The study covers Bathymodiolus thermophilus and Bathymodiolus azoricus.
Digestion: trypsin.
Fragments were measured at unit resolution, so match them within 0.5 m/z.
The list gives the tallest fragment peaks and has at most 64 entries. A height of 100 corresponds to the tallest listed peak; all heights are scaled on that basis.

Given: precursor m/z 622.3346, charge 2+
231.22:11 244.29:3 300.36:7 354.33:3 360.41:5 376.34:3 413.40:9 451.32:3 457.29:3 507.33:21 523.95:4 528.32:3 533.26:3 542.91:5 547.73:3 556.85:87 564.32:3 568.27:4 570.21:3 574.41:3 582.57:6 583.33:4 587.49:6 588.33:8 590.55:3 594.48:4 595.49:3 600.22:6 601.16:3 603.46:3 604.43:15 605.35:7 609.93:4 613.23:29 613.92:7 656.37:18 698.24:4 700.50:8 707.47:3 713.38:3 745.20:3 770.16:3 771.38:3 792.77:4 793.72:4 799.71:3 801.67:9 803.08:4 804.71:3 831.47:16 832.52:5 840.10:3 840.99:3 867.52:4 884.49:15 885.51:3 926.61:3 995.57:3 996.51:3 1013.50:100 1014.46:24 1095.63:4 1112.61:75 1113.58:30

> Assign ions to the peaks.
231.22,y2
360.41,y3
588.33,y5
831.47,y7
300.36,b2
413.40,b3
528.32,b4
656.37,b5
771.38,b6
884.49,b7
1013.50,b8
1112.61,b9
926.61,y8-H2O
867.52,b7-NH3
995.57,b8-H2O
1095.63,b9-NH3
613.23,precursor-H2O++
832.52,y7 isotope
885.51,b7 isotope
1014.46,b8 isotope

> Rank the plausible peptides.
LWIDQDLEVI (confidence 0.99)

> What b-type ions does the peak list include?
b2, b3, b4, b5, b6, b7, b8 and b9.